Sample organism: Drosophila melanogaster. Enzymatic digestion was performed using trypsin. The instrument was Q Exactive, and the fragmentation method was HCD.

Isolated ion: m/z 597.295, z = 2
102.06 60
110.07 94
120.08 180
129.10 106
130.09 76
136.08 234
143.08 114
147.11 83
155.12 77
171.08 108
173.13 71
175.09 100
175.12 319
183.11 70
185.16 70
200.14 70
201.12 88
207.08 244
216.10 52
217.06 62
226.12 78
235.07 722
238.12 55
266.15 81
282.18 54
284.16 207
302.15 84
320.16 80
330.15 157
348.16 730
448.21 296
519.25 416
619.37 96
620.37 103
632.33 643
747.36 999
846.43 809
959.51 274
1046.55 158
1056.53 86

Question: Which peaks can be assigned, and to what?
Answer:
y1 175.12
y4 448.21
y5 519.25
y6 632.33
y7 747.36
y8 846.43
y9 959.51
y10 1046.55
b2 235.07
b3 348.16
b2-CH4SO 171.08
b2-H2O 217.06
b3-CH4SO 284.16
b3-H2O 330.15
a2 207.08
a3 320.16
int SL-CO 173.13
int SL-H2O 183.11
int SL 201.12
int AGS 216.10
imm(E) 102.06

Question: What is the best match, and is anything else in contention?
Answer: M[+15.9949]SLVDLAGSER
Est. probability: 99%

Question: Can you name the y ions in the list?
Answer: y1, y4, y5, y6, y7, y8, y9 and y10.

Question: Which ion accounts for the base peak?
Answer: m/z 747.36 = y7; the last 7 residues (DLAGSER), charge 1+.